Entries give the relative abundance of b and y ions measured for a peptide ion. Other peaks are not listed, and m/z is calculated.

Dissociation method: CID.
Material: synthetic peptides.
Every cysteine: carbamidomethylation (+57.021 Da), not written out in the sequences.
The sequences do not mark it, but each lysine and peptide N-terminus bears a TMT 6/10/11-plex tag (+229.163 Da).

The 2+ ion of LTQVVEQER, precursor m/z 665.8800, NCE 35
m/z 304.16, int 500, id y2
m/z 343.25, int 4500, id b1
m/z 380.20, int 300, id y6++
m/z 432.22, int 7100, id y3
m/z 444.30, int 2100, id b2
m/z 561.26, int 1400, id y4
m/z 572.36, int 5601, id b3
m/z 660.33, int 1700, id y5
m/z 671.43, int 4199, id b4
m/z 759.40, int 2500, id y6
m/z 770.50, int 8101, id b5
m/z 887.46, int 2500, id y7
m/z 899.54, int 9399, id b6
m/z 988.51, int 10000, id y8
m/z 1027.60, int 2400, id b7
m/z 1156.64, int 5801, id b8

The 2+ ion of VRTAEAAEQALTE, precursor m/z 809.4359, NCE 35
m/z 249.11, int 200, id y2
m/z 329.24, int 200, id b1
m/z 464.77, int 200, id b7++
m/z 485.34, int 100, id b2
m/z 529.30, int 1100, id b8++
m/z 593.32, int 5200, id b9++
m/z 628.84, int 10000, id b10++
m/z 657.42, int 200, id b4
m/z 685.39, int 5498, id b11++
m/z 735.91, int 3101, id b12++
m/z 786.47, int 900, id b5
m/z 857.50, int 400, id b6
m/z 928.54, int 700, id b7
m/z 1057.58, int 1500, id b8
m/z 1185.64, int 800, id b9
m/z 1256.68, int 1200, id b10
m/z 1289.63, int 100, id y12
m/z 1369.76, int 800, id b11

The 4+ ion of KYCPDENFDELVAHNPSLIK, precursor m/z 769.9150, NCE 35
m/z 375.75, int 100, id b2++
m/z 376.28, int 1500, id y1
m/z 393.77, int 300, id y5++
m/z 455.76, int 1000, id b3++
m/z 489.36, int 1300, id y2
m/z 519.32, int 700, id y7++
m/z 554.84, int 300, id y8++
m/z 561.80, int 2700, id b5++
m/z 587.43, int 200, id b1
m/z 602.44, int 1200, id y3
m/z 604.37, int 200, id y9++
m/z 626.33, int 700, id b6++
m/z 652.35, int 200, id y15+++
m/z 660.91, int 400, id y10++
m/z 683.35, int 1000, id b7++
m/z 689.48, int 800, id y4
m/z 690.70, int 300, id y16+++
m/z 725.43, int 800, id y11++
m/z 726.36, int 4500, id b14+++
m/z 750.49, int 400, id b2
m/z 756.88, int 700, id b8++
m/z 782.95, int 100, id y12++
m/z 786.53, int 10000, id y5
m/z 796.73, int 400, id b16+++
m/z 814.39, int 5000, id b9++
m/z 825.74, int 800, id b17+++
m/z 856.48, int 100, id y13++
m/z 863.43, int 500, id b18+++
m/z 878.92, int 6802, id b10++
m/z 900.57, int 2400, id y6
m/z 901.13, int 1400, id b19+++
m/z 910.52, int 200, id b3
m/z 913.50, int 200, id y14++
m/z 935.46, int 7100, id b11++
m/z 978.03, int 600, id y15++
m/z 984.99, int 6099, id b12++
m/z 1020.51, int 7900, id b13++
m/z 1037.63, int 400, id y7
m/z 1084.07, int 400, id y17++
m/z 1089.04, int 500, id b14++
m/z 1108.67, int 300, id y8
m/z 1122.60, int 200, id b5
m/z 1146.06, int 100, id b15++